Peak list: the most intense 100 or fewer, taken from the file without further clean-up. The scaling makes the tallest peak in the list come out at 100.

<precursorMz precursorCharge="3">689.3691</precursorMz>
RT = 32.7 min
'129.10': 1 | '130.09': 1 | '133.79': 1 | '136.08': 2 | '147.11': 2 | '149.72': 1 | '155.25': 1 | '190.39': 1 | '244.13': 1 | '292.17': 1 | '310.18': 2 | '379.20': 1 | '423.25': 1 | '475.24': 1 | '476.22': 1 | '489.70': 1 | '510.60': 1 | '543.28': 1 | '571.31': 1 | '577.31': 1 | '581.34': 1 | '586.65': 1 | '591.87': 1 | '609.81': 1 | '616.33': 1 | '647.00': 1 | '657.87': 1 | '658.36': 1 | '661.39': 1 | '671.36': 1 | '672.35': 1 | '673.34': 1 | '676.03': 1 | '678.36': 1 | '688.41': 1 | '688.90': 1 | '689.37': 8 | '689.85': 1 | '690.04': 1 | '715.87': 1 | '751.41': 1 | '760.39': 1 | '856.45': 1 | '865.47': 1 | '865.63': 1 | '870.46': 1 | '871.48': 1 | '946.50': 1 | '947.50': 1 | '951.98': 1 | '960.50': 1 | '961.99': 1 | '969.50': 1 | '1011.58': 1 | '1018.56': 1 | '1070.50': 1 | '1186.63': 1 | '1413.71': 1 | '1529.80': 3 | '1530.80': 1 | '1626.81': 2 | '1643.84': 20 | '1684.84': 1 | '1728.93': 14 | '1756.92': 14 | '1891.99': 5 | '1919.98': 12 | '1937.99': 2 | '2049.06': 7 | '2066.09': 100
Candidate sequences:
1) KPRPGNFERNFSVNLYK | 90%
Modifications: none | Elemental formula: C94H144N28O25 | Matched intensity: 90% | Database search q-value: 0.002 | Precursor neutral mass: 2065.085 Da
Peaks accounted for: 147.11 is y1 | 310.18 is y2 | 1684.84 is y14 | 1937.99 is y16 | 969.50 is y16 2+ | 672.35 is b11 2+ | 715.87 is b12 2+ | 1529.80 is b13 | 1643.84 is b14 | 1756.92 is b15 | 1919.98 is b16 | 960.50 is b16 2+ | 130.09 is y1-NH3 | 292.17 is y2-H2O | 1413.71 is b12-NH3 | 1626.81 is b14-NH3 | 951.98 is b16-NH3 2+ | 1728.93 is a15 | 1891.99 is a16 | 689.37 is prec 3+ | 2066.09 is prec | 136.08 is Imm-Y | 1530.80 is b13 isotope

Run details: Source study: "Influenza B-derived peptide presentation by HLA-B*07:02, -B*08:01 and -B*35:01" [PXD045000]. Taxonomy: Homo sapiens. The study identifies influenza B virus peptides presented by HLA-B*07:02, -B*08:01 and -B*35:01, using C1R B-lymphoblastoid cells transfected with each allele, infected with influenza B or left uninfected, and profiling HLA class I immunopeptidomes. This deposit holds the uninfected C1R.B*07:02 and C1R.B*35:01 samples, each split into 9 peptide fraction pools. Sample details: strain: C1R.B*07:02; material: B-lymphoblastoid cells; genotype: transfected with HLA-B*07:02; treatment: uninfected; extract: HLA class I peptides immunopurified with W6/32 antibody; fraction: pool 9. Prep note: protease digestion skipped. The instrument was Q Exactive.